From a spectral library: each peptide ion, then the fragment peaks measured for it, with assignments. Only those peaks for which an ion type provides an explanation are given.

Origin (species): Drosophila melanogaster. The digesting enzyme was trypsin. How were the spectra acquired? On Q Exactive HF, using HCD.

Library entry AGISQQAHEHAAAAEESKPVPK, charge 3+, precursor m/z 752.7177
197.129 5 internal PV
216.099 5 internal SQ
216.135 4 internal SK
226.156 20 y2-H2O
242.151 11 b3
244.166 100 y2
267.110 4 internal HE
311.173 6 b4-H2O
329.184 12 b4
440.288 33 y4
530.255 23 b10^2
565.770 31 b11^2
601.289 41 b12^2
636.807 22 b13^2
655.423 10 y6
672.336 25 b14^2
729.040 6 y21^3
732.385 5 y14^2
736.854 10 b15^2
784.460 17 y7
800.906 18 y15^2
836.428 18 y16^2
891.959 12 y17-NH3^2
900.458 10 y17^2
908.940 4 b18^2
913.503 25 y8
922.453 9 b9
955.988 11 y18-NH3^2
964.496 10 y18^2
984.534 29 y9
999.007 11 y19-H2O^2
1007.005 13 b20^2
1008.005 56 y19^2
1055.575 29 y10
1059.509 10 b10
1126.613 27 y11
1197.652 16 y12
1201.577 5 b12
1334.716 4 y13
1343.652 5 b14
How sure: 99%

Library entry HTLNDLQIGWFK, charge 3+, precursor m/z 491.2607
110.072 25 imm(H)
120.081 91 imm(F)
129.102 17 y1-H2O
130.086 9 y1-NH3
147.113 17 y1
159.092 27 imm(W)
215.139 4 internal TL
239.114 34 b2
244.108 21 internal GW
294.180 46 y2
352.195 4 b3
466.241 13 b4
537.283 35 y4
563.254 20 b5-H2O
564.246 5 b5-NH3
581.269 100 b5
650.363 32 y5
694.362 6 b6
761.399 23 y6-NH3
778.416 6 y6
822.407 5 b7
How sure: 99%